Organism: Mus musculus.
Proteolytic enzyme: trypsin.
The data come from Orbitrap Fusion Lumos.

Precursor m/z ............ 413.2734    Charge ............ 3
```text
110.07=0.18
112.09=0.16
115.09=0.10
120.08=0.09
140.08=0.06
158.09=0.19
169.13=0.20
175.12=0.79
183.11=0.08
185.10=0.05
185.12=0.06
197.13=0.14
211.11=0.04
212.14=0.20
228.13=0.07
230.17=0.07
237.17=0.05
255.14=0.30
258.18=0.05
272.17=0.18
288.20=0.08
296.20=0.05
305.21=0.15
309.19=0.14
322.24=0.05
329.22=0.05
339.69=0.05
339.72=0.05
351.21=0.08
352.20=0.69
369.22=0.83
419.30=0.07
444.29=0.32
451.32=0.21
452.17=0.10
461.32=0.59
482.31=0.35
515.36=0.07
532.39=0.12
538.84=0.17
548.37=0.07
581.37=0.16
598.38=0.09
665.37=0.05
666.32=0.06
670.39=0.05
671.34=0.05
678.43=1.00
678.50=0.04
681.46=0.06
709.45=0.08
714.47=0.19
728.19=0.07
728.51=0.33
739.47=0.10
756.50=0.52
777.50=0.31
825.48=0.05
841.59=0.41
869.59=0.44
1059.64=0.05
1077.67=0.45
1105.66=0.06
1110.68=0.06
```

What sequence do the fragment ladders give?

The precursor ion (m/z 413.2734, charge 3+) has a neutral mass of 1236.798 Da.

y series read C-terminus first; origin at water plus a proton (19.018):
y1 175.12: +156.10 = R
y2 272.17: +97.05 = P
y3 369.22: +97.05 = P
y4 482.31: +113.09 = L/I
y5 581.37: +99.06 = V
y6 678.43: +97.06 = P
y7 777.50: +99.07 = V
From the final y ion to the whole peptide (MH+): 460.31 = R with the terminal +304.21

b series, read from the N-terminus, beginning at a proton (1.007):
b1 461.32: +460.31 = R with the terminal +304.21
b ion 756.50: +295.18 = a gap, not read here
b ion 869.59: +113.09 = L/I
From the last b ion to the whole peptide (MH+, less water): 350.21 = a gap, not read here

The peptide assignment is (tmtpro)-RVPVIPPR, for which the calculated mass is 1236.799 Da. The steps do not tell L from I, so the letters chosen there are not shown by the ladders.

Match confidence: very high, 99%
Peak labels: imm(R-NH3) = 112.09 | y1-NH3 = 158.09 | internal-VP-CO = 169.13 | y1 = 175.12 | y3(2+) = 185.12 | internal-VP = 197.13 | y2-NH3 = 255.14 | y2 = 272.17 | internal-VPV = 296.20 | intact tag = 305.21 | b3(2+) = 329.22 | y6(2+) = 339.72 | y3-H2O = 351.21 | y3-NH3 = 352.20 | y3 = 369.22 | b1 = 461.32 | y4 = 482.31 | a2 = 532.39 | y5 = 581.37 | y6 = 678.43 | a4 = 728.51 | b4-NH3 = 739.47 | b4 = 756.50 | y7 = 777.50 | a5 = 841.59 | b5 = 869.59